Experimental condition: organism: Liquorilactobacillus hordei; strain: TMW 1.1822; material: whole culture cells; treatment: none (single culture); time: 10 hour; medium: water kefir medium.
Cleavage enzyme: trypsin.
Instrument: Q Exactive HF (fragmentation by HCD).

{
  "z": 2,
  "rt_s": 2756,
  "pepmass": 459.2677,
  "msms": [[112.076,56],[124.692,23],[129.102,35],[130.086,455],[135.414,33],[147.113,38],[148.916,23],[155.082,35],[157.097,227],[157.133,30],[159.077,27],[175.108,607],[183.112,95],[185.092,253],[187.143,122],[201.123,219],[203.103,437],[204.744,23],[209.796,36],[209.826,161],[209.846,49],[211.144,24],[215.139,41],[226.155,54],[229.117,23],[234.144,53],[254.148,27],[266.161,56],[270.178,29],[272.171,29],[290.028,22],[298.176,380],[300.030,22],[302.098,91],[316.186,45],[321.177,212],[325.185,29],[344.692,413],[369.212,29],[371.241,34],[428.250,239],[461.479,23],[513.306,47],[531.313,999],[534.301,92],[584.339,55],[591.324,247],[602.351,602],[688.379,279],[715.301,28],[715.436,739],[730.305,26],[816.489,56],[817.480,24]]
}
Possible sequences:
#1 TTLAPLSSK (99%)
PTMs: none
Theoretical neutral mass: 916.5229 Da
Explained intensity: 70%
Assigned peaks: y1-H2O 129.102, y1-NH3 130.086, y1 147.113, a2 175.108, internal LS-H2O 183.112, b2-H2O 185.092, internal TL-CO 187.143, internal LS 201.123, b2 203.103, internal PL 211.144, internal TL 215.139, y2 234.144, y5++ 266.161, b3-H2O 298.176, b3 316.186, y3 321.177, b4-H2O 369.212, y5-H2O 513.306, y5 531.313, y6-H2O 584.339, y6 602.351, y7 715.436, y8 816.489
Probable co-eluting peptide: EVPGYVPR (2+), giving b2 229.117, y2 272.171, y3 371.241, y4 534.301, y5 591.324, y6 688.379